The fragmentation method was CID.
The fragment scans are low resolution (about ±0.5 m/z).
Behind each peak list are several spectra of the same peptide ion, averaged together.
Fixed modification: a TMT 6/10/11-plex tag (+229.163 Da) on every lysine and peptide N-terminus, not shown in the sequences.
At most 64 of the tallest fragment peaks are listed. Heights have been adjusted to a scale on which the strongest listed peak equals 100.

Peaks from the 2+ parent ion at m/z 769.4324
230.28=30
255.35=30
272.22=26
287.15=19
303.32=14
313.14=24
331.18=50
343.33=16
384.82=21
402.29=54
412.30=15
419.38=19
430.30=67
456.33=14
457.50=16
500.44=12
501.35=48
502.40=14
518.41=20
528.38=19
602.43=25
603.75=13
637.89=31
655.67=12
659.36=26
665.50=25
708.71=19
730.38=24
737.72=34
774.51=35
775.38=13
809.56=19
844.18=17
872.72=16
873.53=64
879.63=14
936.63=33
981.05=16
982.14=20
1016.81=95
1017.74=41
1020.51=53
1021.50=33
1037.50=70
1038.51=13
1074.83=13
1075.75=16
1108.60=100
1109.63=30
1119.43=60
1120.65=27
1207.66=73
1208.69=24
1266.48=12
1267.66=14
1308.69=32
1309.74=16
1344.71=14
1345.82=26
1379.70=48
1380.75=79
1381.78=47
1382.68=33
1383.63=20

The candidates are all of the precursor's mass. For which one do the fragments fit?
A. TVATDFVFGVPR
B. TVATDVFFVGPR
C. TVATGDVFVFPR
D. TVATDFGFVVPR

C. Matched b and y ion counts: 10 for A, 10 for B, 19 for C and 10 for D.

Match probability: 99%
Interpreted peaks: y2 272.22, y3 419.38, y4 518.41, y5 665.50, y7 879.63, y8 936.63, y9 1037.50, y10 1108.60, y11 1207.66, b1 331.18, b2 430.30, b3 501.35, b4 602.43, b5 659.36, b6 774.51, b7 873.53, b8 1020.51, b9 1119.43, y4-H2O 500.44, b2-H2O 412.30, b11-H2O 1345.82, a1 303.32, a2 402.29, b3 13C 502.40, b6 13C 775.38, b8 13C 1021.50, y9 13C 1038.51, y10 13C 1109.63, y11 13C 1208.69